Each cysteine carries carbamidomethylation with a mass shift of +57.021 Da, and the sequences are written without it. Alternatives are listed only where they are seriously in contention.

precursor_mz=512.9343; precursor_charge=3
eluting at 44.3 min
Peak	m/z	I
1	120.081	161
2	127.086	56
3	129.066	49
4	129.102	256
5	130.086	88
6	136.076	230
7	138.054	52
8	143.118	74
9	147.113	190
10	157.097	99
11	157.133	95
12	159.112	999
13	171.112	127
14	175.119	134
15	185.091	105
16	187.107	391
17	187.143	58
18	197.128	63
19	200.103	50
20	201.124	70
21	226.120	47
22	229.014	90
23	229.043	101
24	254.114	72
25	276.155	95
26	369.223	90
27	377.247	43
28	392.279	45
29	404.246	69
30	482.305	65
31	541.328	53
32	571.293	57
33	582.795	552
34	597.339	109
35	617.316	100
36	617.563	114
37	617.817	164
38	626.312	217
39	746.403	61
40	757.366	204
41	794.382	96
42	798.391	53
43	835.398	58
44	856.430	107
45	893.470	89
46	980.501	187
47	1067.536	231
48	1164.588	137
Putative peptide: SVVSPSSFENVKEK
Probability correct: 99%
Formula: C67H109N17O24
Theoretical neutral mass: 1535.7831 Da
Precursor error: -1.3 ppm
Cleavages seen: 10 of 13
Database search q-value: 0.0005
Protein match: Cell division control protein 42 homolog (CDC42, P60953)
Precursor neutral mass: 1535.781 Da
Termini: one end was not made by the enzyme
Fragment matches:
* 120.081 = immonium F
* 129.102 = y1-H2O
* 130.086 = y1-NH3
* 147.113 = y1
* 157.097 = int SP-CO
* 159.112 = a2
* 185.091 = int SP
* 187.107 = b2
* 276.155 = y2
* 404.246 = y3
* 582.795 = y10²⁺
* 626.312 = y11²⁺
* 746.403 = y6
* 893.470 = y7
* 980.501 = y8
* 1067.536 = y9
* 1164.588 = y10

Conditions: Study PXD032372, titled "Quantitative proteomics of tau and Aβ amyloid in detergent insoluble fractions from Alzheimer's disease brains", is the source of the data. The sample was obtained from Homo sapiens. Conditions of this sample: material: frontal cortex; clinical group: Alzheimer's disease. Peptides were produced with trypsin as the protease. Fragmentation by HCD; spectra measured on Orbitrap Eclipse.